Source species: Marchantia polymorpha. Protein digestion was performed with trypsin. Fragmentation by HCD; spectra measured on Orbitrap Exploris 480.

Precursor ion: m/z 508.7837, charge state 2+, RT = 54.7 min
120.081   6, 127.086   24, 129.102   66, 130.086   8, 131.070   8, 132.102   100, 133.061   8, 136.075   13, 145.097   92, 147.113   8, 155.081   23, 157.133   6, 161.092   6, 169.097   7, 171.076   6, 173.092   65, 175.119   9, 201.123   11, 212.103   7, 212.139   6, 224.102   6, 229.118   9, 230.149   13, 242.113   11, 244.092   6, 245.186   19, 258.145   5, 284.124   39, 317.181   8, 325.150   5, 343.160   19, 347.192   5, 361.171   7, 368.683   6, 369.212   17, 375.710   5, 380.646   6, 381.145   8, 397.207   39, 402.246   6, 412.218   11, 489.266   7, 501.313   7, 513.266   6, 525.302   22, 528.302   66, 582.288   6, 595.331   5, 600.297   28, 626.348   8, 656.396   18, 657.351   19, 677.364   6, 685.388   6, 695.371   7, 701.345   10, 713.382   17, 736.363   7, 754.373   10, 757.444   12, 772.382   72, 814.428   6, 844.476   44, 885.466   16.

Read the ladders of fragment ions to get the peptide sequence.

The neutral mass of the precursor (m/z 508.7837, 2+) is 1015.553 Da.

The y series is read from the C-terminus and starts from water plus a proton (19.018):
y1 132.102: +113.084 = L/I
y2 245.186: +113.084 = L/I
y? 528.302: +283.116 = a mass that would fit P + W
y? 656.396: +128.094 = K
y? 757.444: +101.048 = T
y? 844.476: +87.032 = S
Intact peptide (MH+) less the final y ion: 172.08 = a mass that would fit A + T

b-ion series, N-terminus onward, starting at 1.007 (a proton):
b2 173.092: +172.085 = a mass that would fit A + T
b4 361.171: +188.079 = a mass that would fit G + M, or S + T
b5 489.266: +128.095 = K
b7 657.351: +168.085 = a mass that would fit A + P
b8 772.382: +115.031 = D
b9 885.466: +113.084 = L/I
Last b -> MH+ - H2O (whole peptide): 113.08 = L/I

Reading, N- to C-terminus: {172.085}STK{168.085}DLL (unresolved stretches are given as masses). Read L as L or I.

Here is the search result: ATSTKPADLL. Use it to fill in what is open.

- AT: calculated 172.085, observed 172.085
- PA: calculated 168.090, observed 168.085
Its calculated mass is 1015.555 Da, and the precursor gives 1015.553.

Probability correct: 0.99
Peak labels: 132.10 is y1 +L, 245.19 is y2 +L, 528.30 is y5 +PAD, 656.40 is y6 +K, 757.44 is y7 +T, 844.48 is y8 +S, 173.09 is b2 +AT, 361.17 is b4 +ST, 489.27 is b5 +K, 657.35 is b7 +PA, 772.38 is b8 +D, 885.47 is b9 +L, 155.08 is b2-H2O, 242.11 is b3-H2O, 343.16 is b4-H2O, 754.37 is b8-H2O, 145.10 is a2, 169.10 is internal PA, 201.12 is internal DL-CO, 212.14 is internal TK-H2O, 229.12 is internal DL, 230.15 is internal TK, 284.12 is internal PAD, 317.18 is internal STK, 397.21 is internal PADL, 412.22 is internal KPAD